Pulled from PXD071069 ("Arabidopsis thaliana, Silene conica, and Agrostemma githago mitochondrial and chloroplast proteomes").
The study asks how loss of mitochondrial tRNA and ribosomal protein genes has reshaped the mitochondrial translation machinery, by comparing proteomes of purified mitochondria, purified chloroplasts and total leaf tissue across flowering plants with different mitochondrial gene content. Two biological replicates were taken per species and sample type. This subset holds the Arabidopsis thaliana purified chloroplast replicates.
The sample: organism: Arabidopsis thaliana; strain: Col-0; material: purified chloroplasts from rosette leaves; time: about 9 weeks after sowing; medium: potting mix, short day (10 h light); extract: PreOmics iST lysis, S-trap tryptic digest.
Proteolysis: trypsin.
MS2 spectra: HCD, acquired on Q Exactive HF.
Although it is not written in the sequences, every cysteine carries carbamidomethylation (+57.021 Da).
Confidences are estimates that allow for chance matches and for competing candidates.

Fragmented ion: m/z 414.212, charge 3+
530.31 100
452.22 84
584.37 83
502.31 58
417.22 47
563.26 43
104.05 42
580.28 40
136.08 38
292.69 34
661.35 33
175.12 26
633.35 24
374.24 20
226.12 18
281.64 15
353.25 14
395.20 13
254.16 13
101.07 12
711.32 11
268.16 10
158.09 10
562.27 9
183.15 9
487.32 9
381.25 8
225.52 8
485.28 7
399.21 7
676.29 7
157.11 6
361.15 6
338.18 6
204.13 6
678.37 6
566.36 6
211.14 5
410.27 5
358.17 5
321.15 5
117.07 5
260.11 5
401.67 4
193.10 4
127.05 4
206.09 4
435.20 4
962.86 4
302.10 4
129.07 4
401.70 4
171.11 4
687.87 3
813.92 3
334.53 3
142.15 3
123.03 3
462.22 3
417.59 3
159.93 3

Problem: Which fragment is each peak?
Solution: 175.12 is y(1) +R; 338.18 is y(2) +Y; 395.20 is y(3) +G; 452.22 is y(4) +G; 580.28 is y(5) +Q; 711.32 is y(6) +M; 254.16 is b(2) +RP; 417.22 is b(3) +Y; 530.31 is b(4) +L; 661.35 is b(5) +M; 157.11 is y(1)-H2O; 158.09 is y(1)-NH3; 321.15 is y(2)-NH3; 435.20 is y(4)-NH3; 563.26 is y(5)-NH3; 399.21 is b(3)-H2O; 502.31 is a(4); 633.35 is a(5); 260.11 is int. MQ; 101.07 is imm Q; 104.05 is imm M; 136.08 is imm Y

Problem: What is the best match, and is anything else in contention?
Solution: {"RPYLMQGGYR": "99%"}